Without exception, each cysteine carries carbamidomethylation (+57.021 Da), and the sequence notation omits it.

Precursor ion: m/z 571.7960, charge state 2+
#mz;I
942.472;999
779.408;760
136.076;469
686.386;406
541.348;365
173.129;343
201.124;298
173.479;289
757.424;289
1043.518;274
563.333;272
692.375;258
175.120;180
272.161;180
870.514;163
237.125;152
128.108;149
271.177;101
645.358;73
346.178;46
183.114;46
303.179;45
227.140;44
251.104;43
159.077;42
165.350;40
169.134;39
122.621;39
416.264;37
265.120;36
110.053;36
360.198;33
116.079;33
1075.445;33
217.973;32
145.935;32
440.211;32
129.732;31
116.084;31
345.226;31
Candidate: VTYSEFLQR
Conf.: confident
Other candidates: nothing close
Modified residues: none
Monoisotopic mass: 1141.5768 Da
Precursor mass error: +0.6 ppm
Intensity explained: 63%
Residues whose order the peaks leave open: none
Interpreted peaks:
m/z 136.076: immonium Y
m/z 173.129: a2
m/z 175.120: y1
m/z 183.114: b2-18
m/z 201.124: b2
m/z 237.125: int. TY-28
m/z 251.104: int. YS
m/z 265.120: int. TY
m/z 303.179: y2
m/z 346.178: b3-18
m/z 416.264: y3
m/z 563.333: y4
m/z 692.375: y5
m/z 779.408: y6
m/z 942.472: y7
m/z 1043.518: y8
Likely also present: SALLAPSEVVR (2+, m/z 571.33): b2 159.077, b3 272.161, y6 686.386, y7 757.424, y8 870.514

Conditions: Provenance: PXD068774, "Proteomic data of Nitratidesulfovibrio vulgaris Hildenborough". The biological source of the sample is Nitratidesulfovibrio vulgaris str. Hildenborough. Sample details: strain: Hildenborough DSM 644; material: whole cell pellet; treatment: no sulfamethoxazole; dose: 0 µM; medium: hydrogen, acetate, sulfate; time: day 31, late stationary phase; extract: tryptic digest of crude extract. The peptides result from digestion with trypsin. Acquired on Orbitrap Fusion with HCD.